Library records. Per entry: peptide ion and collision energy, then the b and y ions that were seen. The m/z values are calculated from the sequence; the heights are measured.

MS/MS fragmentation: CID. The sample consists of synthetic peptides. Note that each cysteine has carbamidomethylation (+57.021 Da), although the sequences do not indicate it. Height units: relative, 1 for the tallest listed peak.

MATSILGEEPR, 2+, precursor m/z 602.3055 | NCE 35
587.278 <1.000> y5
700.362 <0.930> y6
504.249 <0.231> b5
272.172 <0.192> y2
617.333 <0.187> b6
501.267 <0.179> y9²⁺
401.214 <0.166> y3
530.257 <0.147> y4
932.439 <0.130> b9
1001.526 <0.126> y9
900.479 <0.124> y8
813.446 <0.107> y7
803.397 <0.087> b8
674.354 <0.048> b7
304.133 <0.045> b3
536.785 <0.040> y10²⁺
391.165 <0.022> b4
203.085 <0.019> b2
1072.563 <0.016> y10
1029.492 <0.015> b10
175.119 <0.011> y1
407.227 <0.009> y7²⁺
450.743 <0.006> y8²⁺
294.143 <0.004> y5²⁺
350.685 <0.001> y6²⁺

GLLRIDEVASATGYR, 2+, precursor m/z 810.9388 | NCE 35
953.469 <1.000> y9
668.409 <0.993> b6
824.426 <0.380> y8
669.344 <0.347> y12²⁺
1068.496 <0.334> y10
1181.580 <0.314> y11
725.358 <0.287> y7
967.557 <0.156> b9
797.452 <0.147> b7
654.321 <0.140> y6
896.520 <0.119> b8
1446.759 <0.114> b14
1125.626 <0.113> b11
440.298 <0.109> b4
1283.695 <0.097> b13
1226.674 <0.078> b12
1054.589 <0.069> b10
567.289 <0.060> y5
496.251 <0.050> y4
395.204 <0.033> y3
553.382 <0.031> b5
782.428 <0.017> y14²⁺
284.197 <0.015> b3
527.798 <0.013> b10²⁺
338.182 <0.011> y2
642.351 <0.010> b13²⁺
484.282 <0.008> b9²⁺
591.293 <0.008> y11²⁺
399.229 <0.006> b7²⁺
563.317 <0.006> b11²⁺
448.764 <0.005> b8²⁺
477.238 <0.004> y9²⁺
363.182 <0.003> y7²⁺
1337.681 <0.001> y12
1450.765 <0.001> y13

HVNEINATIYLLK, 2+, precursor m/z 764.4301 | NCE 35
1291.726 <1.000> y11
935.556 <0.261> y8
1048.640 <0.167> y9
992.516 <0.156> b9
1268.663 <0.137> b11
1155.579 <0.124> b10
1390.794 <0.113> y12
1177.683 <0.106> y10
1381.747 <0.103> b12
593.304 <0.103> b5
237.135 <0.097> b2
536.344 <0.096> y4
480.220 <0.085> b4
578.293 <0.079> b10²⁺
649.428 <0.061> y5
750.476 <0.060> y6
821.513 <0.057> y7
879.432 <0.053> b8
707.347 <0.049> b6
634.835 <0.038> b11²⁺
496.762 <0.035> b9²⁺
778.384 <0.034> b7
260.197 <0.029> y2
373.281 <0.022> y3
351.178 <0.019> b3
695.901 <0.018> y12²⁺
691.377 <0.012> b12²⁺
646.366 <0.007> y11²⁺
411.260 <0.005> y7²⁺
468.282 <0.003> y8²⁺
440.220 <0.003> b8²⁺
389.696 <0.002> b7²⁺
354.177 <0.002> b6²⁺
524.824 <0.001> y9²⁺
589.345 <0.001> y10²⁺

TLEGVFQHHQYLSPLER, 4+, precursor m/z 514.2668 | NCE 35
571.801 <1.000> y9²⁺
257.653 <0.580> y4²⁺
215.139 <0.571> b2
601.330 <0.515> y5
670.823 <0.465> b11²⁺
417.246 <0.226> y3
304.162 <0.167> y2
301.169 <0.153> y5²⁺
175.119 <0.115> y1
714.414 <0.111> y6
613.976 <0.109> y15³⁺
640.331 <0.100> y10²⁺
344.182 <0.057> b3
503.272 <0.052> y8²⁺
546.607 <0.052> b14³⁺
551.955 <0.032> y13³⁺
357.711 <0.031> y6²⁺
525.262 <0.030> b9²⁺
500.271 <0.030> b5
589.291 <0.029> b10²⁺
877.478 <0.026> y7
401.203 <0.016> b4
427.223 <0.015> y10³⁺
439.243 <0.014> y7²⁺
456.732 <0.014> b8²⁺
855.939 <0.013> y14²⁺
518.932 <0.012> y12³⁺
647.340 <0.011> b6
584.302 <0.010> b15³⁺
209.126 <0.007> y3²⁺
827.428 <0.006> y13²⁺
1049.516 <0.005> b9
651.671 <0.004> y16³⁺
912.457 <0.004> b8
920.460 <0.002> y15²⁺
940.471 <0.001> b16²⁺
1005.536 <0.001> y8
775.398 <0.001> b7
381.537 <0.001> y9³⁺

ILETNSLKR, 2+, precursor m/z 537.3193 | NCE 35
847.463 <1.000> y7
480.777 <0.756> y8²⁺
718.421 <0.582> y6
424.235 <0.579> y7²⁺
227.175 <0.270> b2
617.373 <0.212> y5
416.298 <0.113> y3
503.330 <0.107> y4
356.218 <0.086> b3
960.547 <0.078> y8
359.714 <0.078> y6²⁺
303.214 <0.076> y2
175.119 <0.075> y1
899.520 <0.041> b8
658.341 <0.038> b6
771.425 <0.033> b7
571.309 <0.029> b5
450.263 <0.028> b8²⁺
309.190 <0.012> y5²⁺
252.169 <0.003> y4²⁺

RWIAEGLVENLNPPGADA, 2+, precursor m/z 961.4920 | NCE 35
527.246 <1.000> y6
527.309 <1.000> b4
1395.675 <0.976> y14
1395.738 <0.976> b12
1281.695 <0.146> b11
859.455 <0.124> b16²⁺
925.525 <0.110> b8
641.289 <0.100> y7
641.351 <0.100> b11²⁺
430.193 <0.077> y5
916.968 <0.074> b17²⁺
1054.568 <0.063> b9
826.457 <0.055> b7
456.272 <0.044> b3
997.458 <0.041> y10
868.416 <0.037> y9
656.352 <0.034> b5
1168.611 <0.030> b10
1492.791 <0.028> b13
746.899 <0.025> b13²⁺
823.936 <0.024> b15²⁺
1096.527 <0.023> y11
795.425 <0.020> b14²⁺
1266.632 <0.019> y13
1466.712 <0.019> y15
754.373 <0.013> y8
713.373 <0.008> b6
698.373 <0.008> b12²⁺
343.188 <0.006> b2
1579.796 <0.004> y16
1209.611 <0.003> y12
333.140 <0.002> y4
584.809 <0.002> b10²⁺
1646.865 <0.001> b15
276.119 <0.001> y3
1717.902 <0.001> b16

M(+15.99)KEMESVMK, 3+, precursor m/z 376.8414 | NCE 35
464.254 <1.000> y4
333.135 <0.692> b5²⁺
278.153 <0.257> y2
232.631 <0.176> y4²⁺
593.296 <0.168> y5
491.241 <0.134> y8²⁺
491.706 <0.134> b8²⁺
147.113 <0.126> y1
536.221 <0.097> b4
665.263 <0.078> b5
362.672 <0.069> y6²⁺
405.180 <0.069> b3
427.193 <0.039> y7²⁺
189.114 <0.036> y3²⁺
268.614 <0.032> b4²⁺
426.186 <0.031> b7²⁺
297.152 <0.028> y5²⁺
851.364 <0.027> b7
203.094 <0.027> b3²⁺
276.138 <0.027> b2
752.295 <0.014> b6
377.222 <0.009> y3
853.379 <0.007> y7
139.580 <0.002> y2²⁺
724.337 <0.002> y6

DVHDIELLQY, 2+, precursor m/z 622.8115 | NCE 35
532.275 <1.000> b9²⁺
468.245 <0.596> b8²⁺
935.483 <0.551> b8
822.399 <0.489> b7
1063.542 <0.241> b9
310.140 <0.227> y2
709.315 <0.161> b6
423.224 <0.109> y3
580.273 <0.070> b5
536.308 <0.069> y4
411.703 <0.045> b7²⁺
182.081 <0.038> y1
665.350 <0.036> y5
467.188 <0.032> b4
355.161 <0.027> b6²⁺
565.298 <0.012> y9²⁺
352.162 <0.007> b3
893.461 <0.004> y7
215.103 <0.003> b2
1030.520 <0.003> y8
778.435 <0.003> y6
1129.589 <0.001> y9

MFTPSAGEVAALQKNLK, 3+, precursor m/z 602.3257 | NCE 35
713.407 <1.000> y14²⁺
763.930 <0.753> y15²⁺
837.465 <0.408> y16²⁺
380.164 <0.139> b3
279.116 <0.137> b2
557.335 <0.099> y10²⁺
664.880 <0.049> y13²⁺
829.932 <0.036> b16²⁺
716.369 <0.018> b14²⁺
821.350 <0.015> b8
692.307 <0.012> b7
621.364 <0.012> y12²⁺
374.240 <0.012> y3
492.814 <0.011> y9²⁺
630.393 <0.009> y5
502.335 <0.008> y4
443.279 <0.007> y8²⁺
773.390 <0.007> b15²⁺
743.477 <0.007> y6
814.515 <0.006> y7
635.286 <0.005> b6
1113.663 <0.005> y10
477.217 <0.005> b4
885.552 <0.004> y8
372.242 <0.003> y6²⁺
407.761 <0.003> y7²⁺
564.249 <0.003> b5
260.197 <0.002> y2
315.700 <0.002> y5²⁺
984.620 <0.001> y9
991.455 <0.001> b10
920.418 <0.001> b9
1303.635 <0.001> b13
1175.577 <0.001> b12
1170.684 <0.001> y11
1062.492 <0.001> b11
1328.753 <0.001> y13
1425.806 <0.001> y14

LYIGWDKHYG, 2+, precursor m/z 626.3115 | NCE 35
488.238 <1.000> y8²⁺
862.384 <0.733> y7
588.795 <0.616> b9²⁺
277.155 <0.447> b2
975.468 <0.443> y8
569.769 <0.311> y9²⁺
507.264 <0.222> b8²⁺
504.257 <0.222> y4
376.162 <0.209> y3
239.103 <0.195> y2
805.363 <0.150> y6
748.366 <0.105> b6
619.283 <0.091> y5
431.696 <0.089> y7²⁺
390.239 <0.072> b3
1013.520 <0.069> b8
403.185 <0.050> y6²⁺
876.461 <0.048> b7
447.260 <0.042> b4
633.340 <0.034> b5
1138.532 <0.015> y9
310.145 <0.002> y5²⁺

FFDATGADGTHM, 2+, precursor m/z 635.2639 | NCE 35
975.384 <1.000> y10
688.272 <0.989> y7
789.320 <0.698> y8
295.144 <0.471> b2
560.213 <0.469> y5
582.256 <0.405> b5
410.171 <0.367> b3
860.357 <0.326> y9
445.186 <0.259> y4
561.730 <0.249> y11²⁺
481.208 <0.240> b4
710.314 <0.144> b7
825.341 <0.120> b8
488.195 <0.095> y10²⁺
287.117 <0.072> y2
1122.452 <0.044> y11
388.165 <0.039> y3
882.363 <0.024> b9
1120.469 <0.022> b11
395.163 <0.018> y8²⁺
316.129 <0.017> y6²⁺
983.411 <0.017> b10
639.277 <0.005> b6